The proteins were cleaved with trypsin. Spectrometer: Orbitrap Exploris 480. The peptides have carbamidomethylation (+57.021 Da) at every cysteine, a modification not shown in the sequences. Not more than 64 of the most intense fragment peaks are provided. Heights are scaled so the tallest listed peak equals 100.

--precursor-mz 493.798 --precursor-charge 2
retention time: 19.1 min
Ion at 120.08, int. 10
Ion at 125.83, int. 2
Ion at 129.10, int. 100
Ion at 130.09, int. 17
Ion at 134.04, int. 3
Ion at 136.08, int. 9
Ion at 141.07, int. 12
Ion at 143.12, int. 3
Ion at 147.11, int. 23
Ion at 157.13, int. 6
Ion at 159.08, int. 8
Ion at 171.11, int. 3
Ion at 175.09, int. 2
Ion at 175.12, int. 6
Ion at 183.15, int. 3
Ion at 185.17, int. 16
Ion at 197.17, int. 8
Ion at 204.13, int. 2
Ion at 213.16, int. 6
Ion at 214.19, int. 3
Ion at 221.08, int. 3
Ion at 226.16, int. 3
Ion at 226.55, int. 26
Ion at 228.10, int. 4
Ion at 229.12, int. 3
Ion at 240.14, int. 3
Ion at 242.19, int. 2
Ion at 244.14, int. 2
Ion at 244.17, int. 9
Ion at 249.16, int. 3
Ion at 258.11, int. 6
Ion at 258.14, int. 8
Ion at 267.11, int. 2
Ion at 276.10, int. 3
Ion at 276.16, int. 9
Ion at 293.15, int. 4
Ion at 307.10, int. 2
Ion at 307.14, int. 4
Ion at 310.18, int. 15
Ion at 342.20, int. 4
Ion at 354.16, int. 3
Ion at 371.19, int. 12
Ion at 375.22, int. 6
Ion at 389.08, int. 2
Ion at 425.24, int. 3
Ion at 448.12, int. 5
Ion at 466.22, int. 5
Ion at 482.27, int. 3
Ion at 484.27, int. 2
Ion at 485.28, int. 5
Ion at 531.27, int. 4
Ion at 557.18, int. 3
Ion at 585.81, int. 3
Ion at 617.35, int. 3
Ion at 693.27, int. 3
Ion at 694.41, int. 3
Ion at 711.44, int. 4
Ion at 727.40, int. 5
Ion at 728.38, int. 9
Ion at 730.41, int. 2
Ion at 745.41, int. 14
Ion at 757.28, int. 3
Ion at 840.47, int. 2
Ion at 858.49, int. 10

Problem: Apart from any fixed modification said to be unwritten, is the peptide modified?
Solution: Negative.

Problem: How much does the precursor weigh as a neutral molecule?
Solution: The m/z less the proton mass (1.00728), all multiplied by 2, is 985.581 Da.

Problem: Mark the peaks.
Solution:
y1-H2O 129.10
y1 147.11
y1-NH3 130.09
y6 745.41
internal IQE 371.19
y7 858.49
y6-NH3 728.38
y2 276.16
y2-H2O 258.14
y3 375.22
parent-NH3++ 485.28
y6-H2O 727.40
b6 711.44
internal EIV 342.20
a2 214.19
y5 617.35
b6-NH3 694.41
b2 242.19
b7 840.47
internal IQEI 484.27

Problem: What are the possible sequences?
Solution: KIQEIVEK (very high, 99%)